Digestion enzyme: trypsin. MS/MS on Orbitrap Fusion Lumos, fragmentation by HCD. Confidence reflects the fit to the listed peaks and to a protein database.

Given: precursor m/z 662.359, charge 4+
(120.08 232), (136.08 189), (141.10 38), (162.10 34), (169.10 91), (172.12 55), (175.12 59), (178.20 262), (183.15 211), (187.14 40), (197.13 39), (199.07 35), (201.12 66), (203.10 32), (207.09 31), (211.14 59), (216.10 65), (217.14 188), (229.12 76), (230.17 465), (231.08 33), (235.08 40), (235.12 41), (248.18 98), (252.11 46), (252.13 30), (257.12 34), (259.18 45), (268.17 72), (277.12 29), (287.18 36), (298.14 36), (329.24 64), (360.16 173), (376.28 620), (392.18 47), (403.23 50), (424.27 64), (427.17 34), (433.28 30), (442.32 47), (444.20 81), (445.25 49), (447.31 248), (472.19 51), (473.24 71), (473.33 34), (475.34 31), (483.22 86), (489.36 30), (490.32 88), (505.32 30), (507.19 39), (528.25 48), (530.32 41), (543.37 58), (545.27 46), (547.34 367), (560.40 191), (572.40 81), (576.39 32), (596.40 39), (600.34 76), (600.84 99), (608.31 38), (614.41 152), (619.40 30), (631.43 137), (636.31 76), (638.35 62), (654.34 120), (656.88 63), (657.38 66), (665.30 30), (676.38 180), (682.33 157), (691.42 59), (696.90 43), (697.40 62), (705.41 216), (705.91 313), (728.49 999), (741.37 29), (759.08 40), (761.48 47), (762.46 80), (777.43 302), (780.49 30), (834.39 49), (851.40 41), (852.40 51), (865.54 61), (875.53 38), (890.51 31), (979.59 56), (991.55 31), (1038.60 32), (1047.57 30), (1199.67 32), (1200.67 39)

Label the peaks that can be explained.
728.49 y(5), 376.28 y(1), 230.17 intact tag, 705.91 y(11)++ M+1, 447.31 y(2), 705.41 y(11)++, 560.40 y(3), 136.08 immonium Y, 217.14 a(2), 360.16 b(3), 682.33 int PIGYNH, 614.41 y(4)-NH3, 631.43 y(4), 600.84 y(9)++ M+1, 636.31 b(5), 600.34 y(9)++, 268.17 int PIG, 473.24 b(4), 657.38 y(10)++ M+1, 656.88 y(10)++, 697.40 y(11)-NH3++ M+1, 865.54 y(6), 543.37 y(3)-NH3, 979.59 y(7), 472.19 int GYNH, 445.25 a(4), 392.18 int DLY, 545.27 int PIGYN, 696.90 y(11)-NH3++, 851.40 b(7), 1200.67 y(9) M+1, 608.31 a(5), 1199.67 y(9), 433.28 y(6)++

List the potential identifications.
MLDLYSQISSVPIGYNHPALAK[TMT6plex]
Estimated confidence: 99%
Lower-ranked matches: none found